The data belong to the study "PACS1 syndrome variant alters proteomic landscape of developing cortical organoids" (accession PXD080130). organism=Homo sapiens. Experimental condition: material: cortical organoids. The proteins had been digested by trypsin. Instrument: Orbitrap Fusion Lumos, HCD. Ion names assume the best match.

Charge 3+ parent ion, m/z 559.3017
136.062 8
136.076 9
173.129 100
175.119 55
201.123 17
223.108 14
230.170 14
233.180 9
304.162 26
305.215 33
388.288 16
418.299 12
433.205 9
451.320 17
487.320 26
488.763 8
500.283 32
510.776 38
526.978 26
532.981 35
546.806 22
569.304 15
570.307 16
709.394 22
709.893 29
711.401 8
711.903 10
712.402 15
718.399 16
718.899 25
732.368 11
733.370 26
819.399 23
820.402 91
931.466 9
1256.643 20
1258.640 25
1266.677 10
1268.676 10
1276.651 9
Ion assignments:
175.119 → y1
304.162 → y2
433.205 → y3
418.299 → b1
487.320 → b2-H3PO4
305.215 → tag ion
Peptide candidates:
- [TMTpro]-IS[Phospho]PK[TMTpro]EEER [probable, 90%]
Modifications: a TMTpro tag on the N-terminus, phosphorylation on S2 and a TMTpro tag on K4
Molecular formula: C57[13C]14H121N14[15N]4O25P
Mass error: -0.4 ppm
Explained intensity: 18%
From protein: Protein phosphatase 1 regulatory subunit 12A (PPP1R12A, O14974)
Residues: 421-428
Order not fixed by the main ion series: S2-E5